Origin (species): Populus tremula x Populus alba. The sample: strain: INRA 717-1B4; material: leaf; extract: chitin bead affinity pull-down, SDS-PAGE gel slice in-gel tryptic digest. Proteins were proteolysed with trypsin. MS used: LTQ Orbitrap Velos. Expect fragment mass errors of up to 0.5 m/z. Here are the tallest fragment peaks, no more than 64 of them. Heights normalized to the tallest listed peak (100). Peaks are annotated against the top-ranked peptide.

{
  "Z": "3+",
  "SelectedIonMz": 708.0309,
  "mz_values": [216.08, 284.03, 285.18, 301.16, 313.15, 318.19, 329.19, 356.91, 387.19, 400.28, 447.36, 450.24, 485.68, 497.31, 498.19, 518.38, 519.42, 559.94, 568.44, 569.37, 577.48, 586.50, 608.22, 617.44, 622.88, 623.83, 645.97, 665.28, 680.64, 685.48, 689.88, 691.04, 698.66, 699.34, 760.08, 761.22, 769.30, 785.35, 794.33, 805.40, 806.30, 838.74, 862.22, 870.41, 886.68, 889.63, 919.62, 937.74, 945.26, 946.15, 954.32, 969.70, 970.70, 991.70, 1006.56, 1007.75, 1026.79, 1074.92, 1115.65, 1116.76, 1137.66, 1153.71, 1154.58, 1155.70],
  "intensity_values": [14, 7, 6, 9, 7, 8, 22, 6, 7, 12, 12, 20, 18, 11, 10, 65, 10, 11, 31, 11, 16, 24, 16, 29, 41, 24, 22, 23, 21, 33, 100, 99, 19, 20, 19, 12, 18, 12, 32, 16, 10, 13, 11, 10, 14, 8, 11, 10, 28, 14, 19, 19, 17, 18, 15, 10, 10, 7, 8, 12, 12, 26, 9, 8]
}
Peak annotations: 447.36: y3 +E(+57.02)NK, 518.38: y4 +A, 617.44: y5 +V, 805.40: y7 +TS, 919.62: y8 +N, 1006.56: y9 +S, 1153.71: y10 +F, 577.48: y10^2, 769.30: y14^2, 862.22: y16^2 +SV, 954.32: y18^2 +IA, 216.08: b2 +SQ, 329.19: b3 +I, 400.28: b4 +A, 586.50: b6 +SV, 685.48: b7 +V, 870.41: b9 +AN, 969.70: b10 +V, 485.68: b10^2, 1116.76: b11 +F, 838.74: b17^2, 794.33: b16-H2O^2, 568.44: b6-H2O or y10-H2O^2, 519.42: y4+i, 806.30: y7+i, 1007.75: y9+i, 1154.58: y10+i
Best match: SQIASVVANVFSNTSVAE(+57.02)NK (confidence 50%); or SQIASVVANVFSNTSVAENK(+57.02) (confidence 15%)
Same sequence; the site is what is uncertain.
Precursor neutral mass: 2121.071 Da